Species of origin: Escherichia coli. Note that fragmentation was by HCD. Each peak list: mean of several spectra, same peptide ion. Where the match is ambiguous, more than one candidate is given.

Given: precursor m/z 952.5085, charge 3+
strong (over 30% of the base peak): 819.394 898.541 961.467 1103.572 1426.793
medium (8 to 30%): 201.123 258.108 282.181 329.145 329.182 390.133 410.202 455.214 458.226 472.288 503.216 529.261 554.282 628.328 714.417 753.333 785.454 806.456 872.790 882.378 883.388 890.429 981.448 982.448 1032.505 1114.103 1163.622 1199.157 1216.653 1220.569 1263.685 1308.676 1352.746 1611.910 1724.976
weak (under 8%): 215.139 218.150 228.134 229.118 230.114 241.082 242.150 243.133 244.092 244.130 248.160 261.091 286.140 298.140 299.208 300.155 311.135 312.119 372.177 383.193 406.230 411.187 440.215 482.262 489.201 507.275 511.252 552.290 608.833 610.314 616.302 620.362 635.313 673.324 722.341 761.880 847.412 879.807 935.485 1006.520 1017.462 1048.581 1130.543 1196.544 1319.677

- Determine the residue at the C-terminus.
  Lysine, symbol K.

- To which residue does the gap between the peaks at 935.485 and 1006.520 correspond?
  Gap: 71.035 | Match: alanine (A) | Residue mass: 71.037

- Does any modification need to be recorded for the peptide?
  Yep: carboxymethylation on K12.

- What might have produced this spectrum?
  SLQEAVMEEIIK[Carboxymethyl]PILPAEWLTSATK
Estimated confidence: secure

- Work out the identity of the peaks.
  b(2) = 201.123, y(2) = 248.160, int LPA = 282.181, int PAE = 298.140, int EAV = 300.155, int QEA-H2O = 311.135, int QEA = 329.145, b(3) = 329.182, int EEI = 372.177, int MEE = 390.133, y(4) = 406.230, b(4)-H2O = 440.215, b(4) = 458.226, int VMEE = 489.201, int MEEI = 503.216, y(5) = 507.275, b(5)-H2O = 511.252, b(5) = 529.261, y(10)++ = 552.290, y(11)++ = 608.833, b(6)-H2O = 610.314, y(6) = 620.362, b(6) = 628.328, y(8) = 935.485, y(9) = 1006.520, b(9) = 1017.462, y(10) = 1103.572, b(10) = 1130.543, y(11) = 1216.653, y(23)-NH3++ = 1319.677, y(13) = 1426.793

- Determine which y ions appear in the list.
  y2, y4, y5, y6, y8, y9, y10, y11 and y13.

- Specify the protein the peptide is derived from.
  S-adenosylmethionine synthase (metK, P0A817), residues 198 to 222.

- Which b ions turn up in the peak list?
  b2, b3, b4, b5, b6, b9 and b10.